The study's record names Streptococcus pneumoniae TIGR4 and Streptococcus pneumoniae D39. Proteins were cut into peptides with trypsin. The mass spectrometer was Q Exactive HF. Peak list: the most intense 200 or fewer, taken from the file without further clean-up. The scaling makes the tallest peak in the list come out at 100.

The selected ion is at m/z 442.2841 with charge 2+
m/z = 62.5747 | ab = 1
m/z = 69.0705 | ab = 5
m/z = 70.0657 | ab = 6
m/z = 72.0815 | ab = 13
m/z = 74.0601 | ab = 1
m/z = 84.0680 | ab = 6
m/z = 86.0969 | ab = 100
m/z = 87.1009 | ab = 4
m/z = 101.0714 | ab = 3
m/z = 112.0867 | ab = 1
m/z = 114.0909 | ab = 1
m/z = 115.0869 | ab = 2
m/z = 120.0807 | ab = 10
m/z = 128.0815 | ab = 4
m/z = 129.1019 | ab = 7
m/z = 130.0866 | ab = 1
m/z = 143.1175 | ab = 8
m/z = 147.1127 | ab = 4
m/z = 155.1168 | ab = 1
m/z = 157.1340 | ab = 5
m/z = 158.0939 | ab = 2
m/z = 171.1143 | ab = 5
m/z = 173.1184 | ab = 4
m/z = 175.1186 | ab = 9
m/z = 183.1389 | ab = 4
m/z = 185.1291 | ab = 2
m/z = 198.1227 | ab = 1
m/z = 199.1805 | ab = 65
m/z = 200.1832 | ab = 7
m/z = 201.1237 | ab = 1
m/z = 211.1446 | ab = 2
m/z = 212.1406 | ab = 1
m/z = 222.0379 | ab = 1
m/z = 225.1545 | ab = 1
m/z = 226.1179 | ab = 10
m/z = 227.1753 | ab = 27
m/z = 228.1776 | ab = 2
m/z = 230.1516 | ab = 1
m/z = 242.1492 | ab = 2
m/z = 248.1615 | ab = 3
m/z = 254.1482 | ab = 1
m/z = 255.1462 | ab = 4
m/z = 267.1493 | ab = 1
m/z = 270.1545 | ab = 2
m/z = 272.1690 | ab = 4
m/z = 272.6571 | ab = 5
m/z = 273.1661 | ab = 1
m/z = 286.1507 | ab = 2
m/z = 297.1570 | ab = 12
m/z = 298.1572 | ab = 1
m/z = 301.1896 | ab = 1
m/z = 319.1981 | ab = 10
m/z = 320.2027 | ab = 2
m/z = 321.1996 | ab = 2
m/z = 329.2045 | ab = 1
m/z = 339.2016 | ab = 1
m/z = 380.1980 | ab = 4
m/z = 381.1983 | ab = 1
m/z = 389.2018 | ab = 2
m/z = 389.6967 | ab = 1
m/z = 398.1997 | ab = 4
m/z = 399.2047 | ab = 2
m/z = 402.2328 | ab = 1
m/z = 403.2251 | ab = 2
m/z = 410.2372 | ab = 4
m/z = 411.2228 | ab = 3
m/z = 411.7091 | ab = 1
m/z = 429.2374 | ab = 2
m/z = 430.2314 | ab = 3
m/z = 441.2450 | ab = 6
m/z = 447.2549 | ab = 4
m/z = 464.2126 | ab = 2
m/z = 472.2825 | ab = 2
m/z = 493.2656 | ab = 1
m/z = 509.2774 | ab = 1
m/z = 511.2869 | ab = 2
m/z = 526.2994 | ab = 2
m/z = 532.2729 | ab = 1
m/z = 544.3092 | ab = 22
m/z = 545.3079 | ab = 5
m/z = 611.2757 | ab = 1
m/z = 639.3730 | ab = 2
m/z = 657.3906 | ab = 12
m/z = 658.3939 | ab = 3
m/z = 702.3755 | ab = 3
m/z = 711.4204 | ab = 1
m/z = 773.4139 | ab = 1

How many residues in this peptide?
Residues: 8.

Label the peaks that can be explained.
70.07: immonium P
74.06: immonium T
86.10: immonium L/I
87.10: immonium L/I isotope
101.07: immonium Q
129.10: y1-H2O
130.09: y1-NH3
147.11: y1
198.12: PQ-CO internal
199.18: a2
200.18: a2 isotope
211.14: LP internal
226.12: PQ internal
227.18: b2
228.18: b2 isotope
230.15: y2-H2O
248.16: y2
272.66: y5++
297.16: PQA internal
298.16: PQA internal isotope
301.19: y3-H2O
319.20: y3
320.20: y3 isotope
329.20: y6++
339.20: LPQ internal
410.24: LPQA internal
430.23: y4-NH3
447.25: y4
526.30: y5-H2O
544.31: y5
545.31: y5 isotope
639.37: y6-H2O
657.39: y6
658.39: y6 isotope

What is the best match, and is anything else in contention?
IILPQATK (almost certain, 99%)

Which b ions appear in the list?
b2.

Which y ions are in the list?
y1, y2, y3, y4, y5 and y6.